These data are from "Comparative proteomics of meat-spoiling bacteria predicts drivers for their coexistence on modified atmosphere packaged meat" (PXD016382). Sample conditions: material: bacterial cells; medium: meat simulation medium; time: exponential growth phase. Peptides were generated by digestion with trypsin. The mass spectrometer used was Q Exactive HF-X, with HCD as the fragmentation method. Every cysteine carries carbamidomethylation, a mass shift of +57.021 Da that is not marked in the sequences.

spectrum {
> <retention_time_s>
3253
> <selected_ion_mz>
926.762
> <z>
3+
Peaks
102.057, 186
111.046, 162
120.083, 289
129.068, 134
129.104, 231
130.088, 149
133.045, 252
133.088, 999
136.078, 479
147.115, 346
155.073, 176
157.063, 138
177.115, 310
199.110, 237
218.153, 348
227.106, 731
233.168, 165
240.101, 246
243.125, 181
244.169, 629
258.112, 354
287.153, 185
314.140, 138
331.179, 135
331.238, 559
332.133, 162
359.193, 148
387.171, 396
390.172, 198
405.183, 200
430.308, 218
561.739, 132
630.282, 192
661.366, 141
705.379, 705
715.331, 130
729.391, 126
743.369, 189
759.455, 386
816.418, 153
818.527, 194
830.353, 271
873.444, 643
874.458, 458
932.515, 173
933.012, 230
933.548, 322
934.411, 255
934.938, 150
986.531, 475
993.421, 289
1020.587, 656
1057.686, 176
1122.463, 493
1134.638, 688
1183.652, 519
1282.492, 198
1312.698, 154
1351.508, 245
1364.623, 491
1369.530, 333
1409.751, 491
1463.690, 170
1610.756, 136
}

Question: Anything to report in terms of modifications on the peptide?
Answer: Negative.

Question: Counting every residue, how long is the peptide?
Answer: Its length is 23 residues.

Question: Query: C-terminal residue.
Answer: Residue: lysine (K).

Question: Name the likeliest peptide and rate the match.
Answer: NSQTHFDYECSPEYSDFQLVLAK
Probability correct: 0.99

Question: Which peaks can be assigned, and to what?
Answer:
- y1, 147.115
- y2, 218.153
- y3, 331.238
- y4, 430.308
- y7, 818.527
- y8, 933.548
- y9, 1020.587
- y10, 1183.652
- y11, 1312.698
- y12, 1409.751
- y12 2+, 705.379
- b6, 715.331
- b7, 830.353
- b8, 993.421
- b9, 1122.463
- b9 2+, 561.739
- b10, 1282.492
- b11, 1369.530
- y1-H2O, 129.104
- y1-NH3, 130.088
- b11-H2O, 1351.508
- int SPE, 314.140
- int PEY, 390.172
- imm. E, 102.057
- imm. F, 120.083
- imm. C(cam), 133.045
- imm. Y, 136.078